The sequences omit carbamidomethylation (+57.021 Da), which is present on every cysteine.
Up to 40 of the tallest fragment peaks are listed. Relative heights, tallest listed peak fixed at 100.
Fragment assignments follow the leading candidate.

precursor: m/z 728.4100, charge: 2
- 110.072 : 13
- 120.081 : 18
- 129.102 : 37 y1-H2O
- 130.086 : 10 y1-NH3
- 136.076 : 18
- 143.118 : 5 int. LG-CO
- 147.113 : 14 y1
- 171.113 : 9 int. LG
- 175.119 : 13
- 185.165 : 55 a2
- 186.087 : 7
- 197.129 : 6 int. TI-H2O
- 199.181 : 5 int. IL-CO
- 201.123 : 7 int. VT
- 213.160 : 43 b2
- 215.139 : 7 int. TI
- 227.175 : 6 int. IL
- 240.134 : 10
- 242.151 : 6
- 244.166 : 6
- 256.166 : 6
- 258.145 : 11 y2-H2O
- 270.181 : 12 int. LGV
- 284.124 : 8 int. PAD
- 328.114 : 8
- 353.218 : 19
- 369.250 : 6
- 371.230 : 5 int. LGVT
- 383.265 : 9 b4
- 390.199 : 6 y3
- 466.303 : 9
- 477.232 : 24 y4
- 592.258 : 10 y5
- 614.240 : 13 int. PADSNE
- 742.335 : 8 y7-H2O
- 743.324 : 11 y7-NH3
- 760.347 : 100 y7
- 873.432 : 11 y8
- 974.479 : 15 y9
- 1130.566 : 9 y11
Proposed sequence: VILGVTIPADSNEK (confidence 0.99)
Modified residues: none | Chemical formula: C64H110N16O22 | Monoisotopic mass: 1454.7981 Da | Bond coverage: 10 of 13 | Protein match: Serine protease 58 (PRSS58, Q8IYP2) | Location: 64-77 | Species: Homo sapiens | Stretches of unproven order: V1-I2, P8-A9, N12-E13

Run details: Biological source: Homo sapiens. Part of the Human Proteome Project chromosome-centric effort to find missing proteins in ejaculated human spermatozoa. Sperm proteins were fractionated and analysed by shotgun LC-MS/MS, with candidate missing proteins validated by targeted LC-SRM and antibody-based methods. Digested with trypsin. The method of fragmentation was HCD.